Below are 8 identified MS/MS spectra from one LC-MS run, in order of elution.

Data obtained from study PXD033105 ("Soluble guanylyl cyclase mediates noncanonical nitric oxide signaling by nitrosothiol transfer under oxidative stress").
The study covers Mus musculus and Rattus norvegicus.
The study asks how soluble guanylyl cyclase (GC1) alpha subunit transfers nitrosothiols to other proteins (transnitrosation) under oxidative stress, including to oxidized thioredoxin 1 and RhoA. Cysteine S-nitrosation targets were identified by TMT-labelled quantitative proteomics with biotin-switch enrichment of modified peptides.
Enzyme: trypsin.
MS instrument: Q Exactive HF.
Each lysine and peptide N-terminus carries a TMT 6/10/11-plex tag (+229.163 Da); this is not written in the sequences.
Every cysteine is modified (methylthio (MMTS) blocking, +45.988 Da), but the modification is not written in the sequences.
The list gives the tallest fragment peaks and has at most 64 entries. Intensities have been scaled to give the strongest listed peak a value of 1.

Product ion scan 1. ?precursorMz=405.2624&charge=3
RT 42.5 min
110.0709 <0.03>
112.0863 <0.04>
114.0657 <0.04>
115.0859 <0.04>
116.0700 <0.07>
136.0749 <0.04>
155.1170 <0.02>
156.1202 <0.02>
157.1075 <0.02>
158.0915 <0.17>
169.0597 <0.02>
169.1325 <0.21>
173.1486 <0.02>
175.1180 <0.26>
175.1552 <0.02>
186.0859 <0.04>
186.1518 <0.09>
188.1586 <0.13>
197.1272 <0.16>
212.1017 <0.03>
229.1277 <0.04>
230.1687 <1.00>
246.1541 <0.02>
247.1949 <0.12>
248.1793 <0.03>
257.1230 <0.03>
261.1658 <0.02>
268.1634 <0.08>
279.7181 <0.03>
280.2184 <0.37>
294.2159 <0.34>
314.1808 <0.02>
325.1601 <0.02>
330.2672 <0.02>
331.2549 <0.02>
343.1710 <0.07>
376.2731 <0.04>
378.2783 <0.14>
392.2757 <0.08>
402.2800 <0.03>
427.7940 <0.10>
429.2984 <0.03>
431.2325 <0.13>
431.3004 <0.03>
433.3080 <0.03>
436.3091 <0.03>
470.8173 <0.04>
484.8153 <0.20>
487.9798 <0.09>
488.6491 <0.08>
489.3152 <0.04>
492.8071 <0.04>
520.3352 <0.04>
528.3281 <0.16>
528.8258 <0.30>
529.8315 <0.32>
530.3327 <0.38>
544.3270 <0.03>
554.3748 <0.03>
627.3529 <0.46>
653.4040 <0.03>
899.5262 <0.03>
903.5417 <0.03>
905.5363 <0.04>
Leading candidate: KPVANAR (confidence 95%)
Precursor error: -4.5 ppm
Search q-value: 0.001
Peak identities:
m/z 112.0863: imm(R-NH3)
m/z 157.1075: y1-H2O
m/z 158.0915: y1-NH3
m/z 175.1180: y1
m/z 229.1277: y2-NH3
m/z 230.1687: intact tag
m/z 246.1541: y2
m/z 257.1230: internal-ANA
m/z 268.1634: internal-PVA
m/z 294.2159: b1^2
m/z 314.1808: y6^2
m/z 343.1710: y3-NH3
m/z 392.2757: b3^2
m/z 427.7940: b4^2
m/z 431.2325: y4
m/z 484.8153: b5^2
m/z 520.3352: b6^2
m/z 627.3529: y6

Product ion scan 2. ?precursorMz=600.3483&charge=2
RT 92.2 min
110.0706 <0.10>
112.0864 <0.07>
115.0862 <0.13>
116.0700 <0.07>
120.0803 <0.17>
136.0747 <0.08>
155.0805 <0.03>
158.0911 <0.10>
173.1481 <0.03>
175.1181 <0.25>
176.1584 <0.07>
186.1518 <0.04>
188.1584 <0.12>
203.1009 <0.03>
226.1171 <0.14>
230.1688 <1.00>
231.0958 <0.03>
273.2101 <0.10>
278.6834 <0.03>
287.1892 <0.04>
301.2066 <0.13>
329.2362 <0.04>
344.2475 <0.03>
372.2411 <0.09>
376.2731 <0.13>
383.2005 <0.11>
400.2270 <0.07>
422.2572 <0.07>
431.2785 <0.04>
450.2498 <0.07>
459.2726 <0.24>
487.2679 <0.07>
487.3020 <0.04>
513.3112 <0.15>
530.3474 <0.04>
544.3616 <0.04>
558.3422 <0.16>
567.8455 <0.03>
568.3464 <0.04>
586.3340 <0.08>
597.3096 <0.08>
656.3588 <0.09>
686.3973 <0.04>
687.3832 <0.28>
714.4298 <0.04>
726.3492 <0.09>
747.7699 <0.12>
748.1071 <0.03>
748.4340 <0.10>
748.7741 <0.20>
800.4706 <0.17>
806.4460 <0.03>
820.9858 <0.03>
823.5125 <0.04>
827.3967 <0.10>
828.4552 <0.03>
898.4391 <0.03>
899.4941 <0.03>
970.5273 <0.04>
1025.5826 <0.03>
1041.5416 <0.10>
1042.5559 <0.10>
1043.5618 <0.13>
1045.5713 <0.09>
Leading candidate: AASVELPQR (confidence 99%)
Precursor error: -4.4 ppm
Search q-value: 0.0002
Peak identities:
m/z 112.0864: imm(R-NH3)
m/z 158.0911: y1-NH3
m/z 175.1181: y1
m/z 230.1688: intact tag
m/z 273.2101: a1
m/z 301.2066: b1
m/z 344.2475: a2
m/z 372.2411: b2
m/z 383.2005: y3-NH3
m/z 400.2270: y3
m/z 431.2785: a3
m/z 450.2498: y8^2
m/z 459.2726: b3
m/z 513.3112: y4
m/z 530.3474: a4
m/z 558.3422: b4
m/z 687.3832: b5
m/z 800.4706: b6
m/z 828.4552: y7
m/z 899.4941: y8
m/z 1025.5826: b8

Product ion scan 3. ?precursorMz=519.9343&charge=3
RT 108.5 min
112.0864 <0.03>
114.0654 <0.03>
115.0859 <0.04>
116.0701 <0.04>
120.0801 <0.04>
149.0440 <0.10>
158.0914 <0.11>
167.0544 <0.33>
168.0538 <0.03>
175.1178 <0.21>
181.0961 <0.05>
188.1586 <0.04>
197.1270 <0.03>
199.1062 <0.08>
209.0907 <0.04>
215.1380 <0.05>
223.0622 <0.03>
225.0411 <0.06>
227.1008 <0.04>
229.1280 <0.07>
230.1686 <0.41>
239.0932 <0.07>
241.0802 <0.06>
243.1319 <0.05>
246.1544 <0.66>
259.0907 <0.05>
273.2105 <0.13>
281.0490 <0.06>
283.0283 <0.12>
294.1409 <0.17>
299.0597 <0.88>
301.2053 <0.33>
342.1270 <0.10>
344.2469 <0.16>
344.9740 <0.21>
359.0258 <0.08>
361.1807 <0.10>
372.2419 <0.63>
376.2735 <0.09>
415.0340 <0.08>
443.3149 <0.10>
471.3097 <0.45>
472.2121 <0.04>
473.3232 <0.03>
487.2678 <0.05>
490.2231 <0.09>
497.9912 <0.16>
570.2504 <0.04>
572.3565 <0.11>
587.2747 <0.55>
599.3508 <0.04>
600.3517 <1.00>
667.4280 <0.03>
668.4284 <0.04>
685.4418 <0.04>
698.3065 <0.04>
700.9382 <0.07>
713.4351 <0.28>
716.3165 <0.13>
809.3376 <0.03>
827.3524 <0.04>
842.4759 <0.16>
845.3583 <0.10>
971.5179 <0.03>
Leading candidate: AAVELEEPEDAR (confidence 99%)
Precursor error: -4.8 ppm
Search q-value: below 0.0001
Peak identities:
m/z 112.0864: imm(R-NH3)
m/z 158.0914: y1-NH3
m/z 175.1178: y1
m/z 181.0961: y3^2
m/z 199.1062: internal-EP-CO
m/z 209.0907: internal-EP-H2O
m/z 215.1380: internal-EL-CO
m/z 227.1008: internal-EP
m/z 229.1280: y2-NH3
m/z 230.1686: intact tag
m/z 241.0802: internal-EE-H2O
m/z 243.1319: internal-EL
m/z 246.1544: y2
m/z 259.0907: internal-EE
m/z 273.2105: a1
m/z 294.1409: y5^2
m/z 301.2053: b1
m/z 342.1270: internal-PED
m/z 344.2469: a2
m/z 361.1807: y3
m/z 372.2419: b2
m/z 443.3149: a3
m/z 471.3097: b3
m/z 472.2121: y4-H2O
m/z 490.2231: y4
m/z 570.2504: y5-NH3
m/z 572.3565: a4
m/z 587.2747: y5
m/z 600.3517: b4
m/z 685.4418: a5
m/z 698.3065: y6-H2O
m/z 713.4351: b5
m/z 716.3165: y6
m/z 827.3524: y7-H2O
m/z 842.4759: b6
m/z 845.3583: y7
m/z 971.5179: b7

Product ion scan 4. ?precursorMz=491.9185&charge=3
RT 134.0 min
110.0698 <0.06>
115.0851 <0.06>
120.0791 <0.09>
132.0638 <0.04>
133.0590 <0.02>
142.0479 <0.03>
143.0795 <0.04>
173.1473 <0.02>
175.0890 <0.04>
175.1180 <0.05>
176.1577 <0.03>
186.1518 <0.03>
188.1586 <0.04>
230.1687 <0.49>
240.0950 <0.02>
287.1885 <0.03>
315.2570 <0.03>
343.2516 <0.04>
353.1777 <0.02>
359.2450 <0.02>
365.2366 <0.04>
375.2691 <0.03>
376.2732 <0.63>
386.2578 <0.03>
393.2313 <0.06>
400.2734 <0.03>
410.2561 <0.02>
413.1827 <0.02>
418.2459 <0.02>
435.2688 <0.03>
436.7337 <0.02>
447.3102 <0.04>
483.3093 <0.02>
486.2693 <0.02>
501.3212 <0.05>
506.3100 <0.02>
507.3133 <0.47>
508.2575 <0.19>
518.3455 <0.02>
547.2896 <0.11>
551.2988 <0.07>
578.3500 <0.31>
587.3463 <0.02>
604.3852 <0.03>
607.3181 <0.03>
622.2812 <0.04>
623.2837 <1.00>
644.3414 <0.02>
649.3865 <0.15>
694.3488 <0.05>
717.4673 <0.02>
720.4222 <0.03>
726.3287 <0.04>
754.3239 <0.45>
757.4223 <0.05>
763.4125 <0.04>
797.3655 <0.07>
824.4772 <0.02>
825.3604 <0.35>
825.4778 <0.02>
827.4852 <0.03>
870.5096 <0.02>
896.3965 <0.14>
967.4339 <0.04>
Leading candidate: YDDMAAAMK (confidence 99%)
Precursor error: -4.9 ppm
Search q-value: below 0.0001
Peak identities:
m/z 115.0851: internal-AA-CO
m/z 143.0795: internal-AA
m/z 230.1687: intact tag
m/z 359.2450: y1-NH3
m/z 365.2366: a1
m/z 376.2732: y1
m/z 393.2313: b1
m/z 507.3133: y2
m/z 508.2575: b2
m/z 578.3500: y3
m/z 623.2837: b3
m/z 649.3865: y4
m/z 720.4222: y5
m/z 726.3287: a4
m/z 754.3239: b4
m/z 797.3655: a5
m/z 825.3604: b5
m/z 896.3965: b6
m/z 967.4339: b7

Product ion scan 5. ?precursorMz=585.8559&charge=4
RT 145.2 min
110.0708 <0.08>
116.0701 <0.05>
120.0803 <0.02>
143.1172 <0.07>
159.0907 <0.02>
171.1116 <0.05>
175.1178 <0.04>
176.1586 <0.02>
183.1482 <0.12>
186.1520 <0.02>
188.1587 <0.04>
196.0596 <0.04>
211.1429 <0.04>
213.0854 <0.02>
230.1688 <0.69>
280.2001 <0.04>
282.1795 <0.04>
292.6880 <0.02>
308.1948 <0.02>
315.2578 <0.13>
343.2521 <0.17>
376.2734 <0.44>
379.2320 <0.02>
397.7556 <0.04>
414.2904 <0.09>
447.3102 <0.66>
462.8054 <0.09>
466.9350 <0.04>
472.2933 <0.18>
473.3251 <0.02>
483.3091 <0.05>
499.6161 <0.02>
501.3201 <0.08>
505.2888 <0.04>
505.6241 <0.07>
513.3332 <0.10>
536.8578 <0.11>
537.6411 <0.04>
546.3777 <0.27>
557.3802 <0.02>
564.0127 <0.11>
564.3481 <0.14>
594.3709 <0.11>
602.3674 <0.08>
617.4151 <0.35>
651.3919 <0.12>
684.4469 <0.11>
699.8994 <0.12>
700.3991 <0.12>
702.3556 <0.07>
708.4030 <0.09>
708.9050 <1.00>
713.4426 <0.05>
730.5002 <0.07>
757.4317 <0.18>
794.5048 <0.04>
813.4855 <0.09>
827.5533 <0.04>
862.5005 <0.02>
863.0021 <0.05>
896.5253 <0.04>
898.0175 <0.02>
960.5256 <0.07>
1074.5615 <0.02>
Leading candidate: IASTLKDNDPPIAVAK (confidence 99%)
Precursor error: -3.8 ppm
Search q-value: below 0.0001
Peak identities:
m/z 143.1172: internal-AV-CO
m/z 171.1116: internal-AV
m/z 183.1482: internal-PI-CO
m/z 211.1429: internal-PI
m/z 213.0854: internal-DP
m/z 230.1688: intact tag
m/z 282.1795: internal-PIA
m/z 308.1948: internal-PPI
m/z 315.2578: a1
m/z 343.2521: b1
m/z 376.2734: y1
m/z 379.2320: internal-PPIA
m/z 414.2904: b2
m/z 447.3102: y2
m/z 462.8054: y7^2
m/z 473.3251: a3
m/z 483.3091: b3-H2O
m/z 501.3201: b3
m/z 536.8578: b6^2
m/z 546.3777: y3
m/z 594.3709: b7^2
m/z 602.3674: b4
m/z 617.4151: y4
m/z 651.3919: b8^2
m/z 699.8994: b9-H2O^2
m/z 700.3991: b9-H2O^2 13C
m/z 702.3556: internal-KDND
m/z 708.9050: b9^2
m/z 730.5002: y5
m/z 757.4317: b10^2
m/z 813.4855: y11^2
m/z 827.5533: y6
m/z 862.5005: b12^2
m/z 898.0175: b13^2

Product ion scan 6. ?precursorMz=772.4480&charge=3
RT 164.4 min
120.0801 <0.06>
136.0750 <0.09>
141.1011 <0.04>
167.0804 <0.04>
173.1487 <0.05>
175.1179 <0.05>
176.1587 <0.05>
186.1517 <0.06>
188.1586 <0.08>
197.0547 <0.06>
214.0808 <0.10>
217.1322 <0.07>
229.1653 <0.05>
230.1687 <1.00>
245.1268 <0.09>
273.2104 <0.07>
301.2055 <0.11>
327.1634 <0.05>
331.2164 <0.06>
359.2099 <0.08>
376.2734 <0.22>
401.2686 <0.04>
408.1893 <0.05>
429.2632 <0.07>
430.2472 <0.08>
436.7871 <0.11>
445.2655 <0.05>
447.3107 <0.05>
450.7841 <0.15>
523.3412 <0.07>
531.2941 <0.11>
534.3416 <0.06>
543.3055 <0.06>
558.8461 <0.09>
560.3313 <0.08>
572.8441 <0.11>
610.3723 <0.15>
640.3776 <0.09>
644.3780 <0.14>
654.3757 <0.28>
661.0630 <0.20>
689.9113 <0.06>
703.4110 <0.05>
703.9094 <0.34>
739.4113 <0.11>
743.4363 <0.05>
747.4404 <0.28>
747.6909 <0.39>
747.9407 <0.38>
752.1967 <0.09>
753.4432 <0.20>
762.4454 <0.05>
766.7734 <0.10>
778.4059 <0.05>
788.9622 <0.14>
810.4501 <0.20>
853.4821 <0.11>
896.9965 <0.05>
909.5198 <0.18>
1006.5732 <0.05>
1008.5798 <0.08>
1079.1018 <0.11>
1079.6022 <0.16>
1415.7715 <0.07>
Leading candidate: AQNKPFYVVAESFK (confidence 99%)
Precursor error: -3.1 ppm
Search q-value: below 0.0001
Peak identities:
m/z 120.0801: imm(F)
m/z 136.0750: imm(Y)
m/z 230.1687: intact tag
m/z 273.2104: a1
m/z 301.2055: b1
m/z 376.2734: y1
m/z 401.2686: a2
m/z 408.1893: internal-PFY
m/z 429.2632: b2
m/z 450.7841: b4^2
m/z 523.3412: y2
m/z 543.3055: b3
m/z 572.8441: b6^2
m/z 610.3723: y3
m/z 654.3757: b7^2
m/z 703.9094: b8^2
m/z 739.4113: y4
m/z 753.4432: b9^2
m/z 766.7734: precursor-NH3^3
m/z 788.9622: b10^2
m/z 810.4501: y5
m/z 853.4821: b11^2
m/z 896.9965: b12^2
m/z 909.5198: y6
m/z 1008.5798: y7
m/z 1415.7715: y10

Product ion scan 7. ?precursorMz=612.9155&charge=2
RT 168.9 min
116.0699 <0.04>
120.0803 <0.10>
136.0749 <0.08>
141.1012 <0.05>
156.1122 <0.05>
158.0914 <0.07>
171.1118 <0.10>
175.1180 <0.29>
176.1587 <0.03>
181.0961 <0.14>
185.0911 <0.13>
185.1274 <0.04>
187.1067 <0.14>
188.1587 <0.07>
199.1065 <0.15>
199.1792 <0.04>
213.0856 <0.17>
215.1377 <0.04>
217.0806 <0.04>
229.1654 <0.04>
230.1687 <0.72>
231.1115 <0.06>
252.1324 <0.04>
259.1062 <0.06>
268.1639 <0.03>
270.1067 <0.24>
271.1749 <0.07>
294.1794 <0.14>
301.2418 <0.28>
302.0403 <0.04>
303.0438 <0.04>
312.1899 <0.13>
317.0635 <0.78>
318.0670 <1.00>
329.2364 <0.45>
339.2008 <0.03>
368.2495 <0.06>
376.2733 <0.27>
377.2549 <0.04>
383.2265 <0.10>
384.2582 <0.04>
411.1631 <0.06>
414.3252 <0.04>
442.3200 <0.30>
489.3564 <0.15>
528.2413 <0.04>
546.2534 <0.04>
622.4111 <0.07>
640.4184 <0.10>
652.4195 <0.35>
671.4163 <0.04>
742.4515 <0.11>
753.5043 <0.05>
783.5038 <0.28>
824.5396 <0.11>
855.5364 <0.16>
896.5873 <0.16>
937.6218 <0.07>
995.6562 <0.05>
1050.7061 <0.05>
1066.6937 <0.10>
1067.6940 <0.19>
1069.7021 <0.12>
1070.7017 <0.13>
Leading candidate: VIPTLALLR (confidence 99%)
Precursor error: -0.3 ppm
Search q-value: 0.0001
Peak identities:
m/z 158.0914: y1-NH3
m/z 175.1180: y1
m/z 230.1687: intact tag
m/z 271.1749: y2-NH3
m/z 294.1794: internal-IPT-H2O
m/z 301.2418: a1
m/z 312.1899: internal-IPT
m/z 329.2364: b1
m/z 383.2265: internal-PTLA
m/z 384.2582: y3-NH3
m/z 414.3252: a2
m/z 442.3200: b2
m/z 622.4111: b4-H2O
m/z 640.4184: b4
m/z 753.5043: b5
m/z 783.5038: y7
m/z 824.5396: b6
m/z 896.5873: y8
m/z 937.6218: b7
m/z 1050.7061: b8

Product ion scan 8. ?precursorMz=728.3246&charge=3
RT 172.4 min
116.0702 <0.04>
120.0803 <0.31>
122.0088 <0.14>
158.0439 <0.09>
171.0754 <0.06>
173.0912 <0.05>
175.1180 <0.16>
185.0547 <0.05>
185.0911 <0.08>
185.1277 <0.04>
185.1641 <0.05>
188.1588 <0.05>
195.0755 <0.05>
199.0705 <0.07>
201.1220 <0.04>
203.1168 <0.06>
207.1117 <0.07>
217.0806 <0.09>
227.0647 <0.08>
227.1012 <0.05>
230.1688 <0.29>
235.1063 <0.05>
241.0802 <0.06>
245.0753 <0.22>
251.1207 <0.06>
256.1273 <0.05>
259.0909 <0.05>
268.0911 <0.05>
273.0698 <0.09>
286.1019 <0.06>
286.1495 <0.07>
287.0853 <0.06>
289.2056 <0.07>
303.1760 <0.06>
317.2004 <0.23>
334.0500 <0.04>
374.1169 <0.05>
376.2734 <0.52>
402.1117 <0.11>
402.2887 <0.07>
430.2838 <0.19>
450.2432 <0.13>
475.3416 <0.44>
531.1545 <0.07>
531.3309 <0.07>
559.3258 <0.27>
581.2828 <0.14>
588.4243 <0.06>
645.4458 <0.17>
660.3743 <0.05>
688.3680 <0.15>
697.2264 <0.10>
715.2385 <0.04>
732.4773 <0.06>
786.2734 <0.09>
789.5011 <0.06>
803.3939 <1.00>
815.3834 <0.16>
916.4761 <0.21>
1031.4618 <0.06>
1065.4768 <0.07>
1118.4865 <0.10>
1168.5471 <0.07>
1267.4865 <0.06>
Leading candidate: SLEEDICSDTSFMFQR (confidence 99%)
Precursor error: -2.9 ppm
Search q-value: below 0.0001
Peak identities:
m/z 120.0803: imm(F)
m/z 175.1180: y1
m/z 199.0705: internal-DT-H2O
m/z 207.1117: internal-SF-CO
m/z 217.0806: internal-DT
m/z 227.0647: internal-ED-H2O
m/z 230.1688: intact tag
m/z 235.1063: internal-SF
m/z 241.0802: internal-EE-H2O
m/z 245.0753: internal-ED
m/z 259.0909: internal-EE
m/z 286.1495: y2-NH3
m/z 289.2056: a1
m/z 303.1760: y2
m/z 317.2004: b1
m/z 374.1169: internal-EED
m/z 402.2887: a2
m/z 430.2838: b2
m/z 450.2432: y3
m/z 531.3309: a3
m/z 559.3258: b3
m/z 581.2828: y4
m/z 660.3743: a4
m/z 688.3680: b4
m/z 803.3939: b5
m/z 815.3834: y6
m/z 916.4761: b6
m/z 1031.4618: y8
m/z 1065.4768: b7
m/z 1118.4865: y9
m/z 1267.4865: y10